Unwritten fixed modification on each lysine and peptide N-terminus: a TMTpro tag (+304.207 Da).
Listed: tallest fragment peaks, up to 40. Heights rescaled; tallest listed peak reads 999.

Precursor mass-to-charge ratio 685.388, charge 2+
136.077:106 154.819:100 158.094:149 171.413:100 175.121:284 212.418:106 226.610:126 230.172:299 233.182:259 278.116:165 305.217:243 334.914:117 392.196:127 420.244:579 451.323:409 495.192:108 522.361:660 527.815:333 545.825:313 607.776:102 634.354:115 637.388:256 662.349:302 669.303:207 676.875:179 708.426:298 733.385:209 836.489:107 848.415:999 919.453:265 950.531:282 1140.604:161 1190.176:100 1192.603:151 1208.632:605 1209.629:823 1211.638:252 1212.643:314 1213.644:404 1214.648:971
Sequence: DNQADAK
Match probability: 0.99
Calculated monoisotopic mass: 1368.7494 Da
Matched intensity: 42%
Protein match: BTB/POZ domain-containing protein KCTD8 (Kctd8, Q50H33)
Location: 225-231
Protein's organism: Mus musculus
Observed mass: 1368.761 Da
Residues the ladder does not order: none
Assigned peaks: 848.42 is b5 | 522.36 is y2 | 420.24 is b1 | 451.32 is y1 | 662.35 is b3 | 708.43 is y4 | 950.53 is y6 | 919.45 is b6 | 637.39 is y3 | 305.22 is tag ion | 733.39 is b4 | 676.88 is p-NH3++ | 634.35 is a3 | 836.49 is y5

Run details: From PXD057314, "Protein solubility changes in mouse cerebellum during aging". The biological material was derived from Mus musculus. Experimental condition: run type: fraction series; material: cerebellum; fraction: 42. Cleaved with trypsin. Instrument = Orbitrap Exploris 480; fragmentation = HCD.